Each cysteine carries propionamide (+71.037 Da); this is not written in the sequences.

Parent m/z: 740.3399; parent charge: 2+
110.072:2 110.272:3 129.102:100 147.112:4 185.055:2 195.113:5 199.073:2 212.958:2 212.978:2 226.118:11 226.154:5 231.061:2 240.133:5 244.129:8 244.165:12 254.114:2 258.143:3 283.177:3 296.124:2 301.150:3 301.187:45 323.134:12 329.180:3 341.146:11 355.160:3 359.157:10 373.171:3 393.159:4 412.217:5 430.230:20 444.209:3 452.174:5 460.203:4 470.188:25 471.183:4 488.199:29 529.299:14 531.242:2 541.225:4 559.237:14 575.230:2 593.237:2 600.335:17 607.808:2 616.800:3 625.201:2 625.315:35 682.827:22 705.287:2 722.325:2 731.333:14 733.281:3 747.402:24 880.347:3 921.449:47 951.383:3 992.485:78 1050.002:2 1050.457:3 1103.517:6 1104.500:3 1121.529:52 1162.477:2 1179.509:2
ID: DDKEACFAVEGPK - 99%
Mods: only the fixed ones | Elemental formula: C63H98N16O23S | Mass error: -4.0 ppm | Explained intensity: 90% | Bond coverage: 12 of 12 | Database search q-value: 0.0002 | Taxon: Bos taurus
Assigned peaks:
m/z 147.112: y1
m/z 244.165: y2
m/z 301.187: y3
m/z 430.230: y4
m/z 529.299: y5
m/z 600.335: y6
m/z 747.402: y7
m/z 921.449: y8
m/z 992.485: y9
m/z 1121.529: y10
m/z 625.315: y11^2
m/z 682.827: y12^2
m/z 231.061: b2
m/z 359.157: b3
m/z 488.199: b4
m/z 559.237: b5
m/z 733.281: b6
m/z 880.347: b7
m/z 951.383: b8
m/z 1050.457: b9
m/z 1179.509: b10
m/z 129.102: y1-18
m/z 226.154: y2-18
m/z 283.177: y3-18
m/z 412.217: y4-18
m/z 1103.517: y10-18
m/z 1104.500: y10-17
m/z 616.800: y11-17^2
m/z 341.146: b3-18
m/z 470.188: b4-18
m/z 541.225: b5-18
m/z 1162.477: b10-17
m/z 460.203: a4
m/z 531.242: a5
m/z 705.287: a6
m/z 731.333: p-18^2
m/z 240.133: int KE-18
m/z 244.129: int DK
m/z 258.143: int KE
m/z 329.180: int KEA
m/z 355.160: int DKE-18
m/z 373.171: int DKE
m/z 393.159: int ACF
m/z 444.209: int DKEA

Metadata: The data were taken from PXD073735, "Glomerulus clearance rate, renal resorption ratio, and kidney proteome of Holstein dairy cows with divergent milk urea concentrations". The sample derives from Bos taurus. The study asks why Holstein dairy cows with high milk urea concentrations have lower renal clearance of urea, uric acid and creatinine. It compares renal clearance and the kidney cortex and medulla proteome of 9 high-milk-urea cows with 9 low-milk-urea cows kept on the same diet. Conditions of this sample: strain: German Holstein; material: kidney cortex and medulla; medium: total mixed ration, 15% crude protein. The digestion used trypsin. MS/MS acquired on Q Exactive HF.